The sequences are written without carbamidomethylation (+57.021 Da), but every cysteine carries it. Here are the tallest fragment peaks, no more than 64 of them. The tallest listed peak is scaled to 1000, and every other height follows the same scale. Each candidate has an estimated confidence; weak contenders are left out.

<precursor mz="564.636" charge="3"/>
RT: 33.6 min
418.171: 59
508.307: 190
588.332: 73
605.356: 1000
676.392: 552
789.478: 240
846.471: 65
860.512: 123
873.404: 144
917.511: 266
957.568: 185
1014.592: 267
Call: NSSFLEGPALAPPHVR
Certainty: 0.90
Could also be: -
Mods: none
Share of listed intensity explained: 85%
Bonds covered: 7 of 15
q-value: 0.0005
Peptide ends: one end was not made by the enzyme
Residues the ladder does not order: N1-E6, P13-R16
Explained peaks: 508.307 y4, 605.356 y5, 676.392 y6, 789.478 y7, 860.512 y8, 957.568 y9, 1014.592 y10, 588.332 y5-NH3, 418.171 b4-H2O

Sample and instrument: organism=Arabidopsis thaliana. Sample conditions: strain: Col-0; time: 2.5 weeks growth; medium: soil, 16 hour photoperiod. Peptides were produced with trypsin as the protease. Instrument | Q Exactive.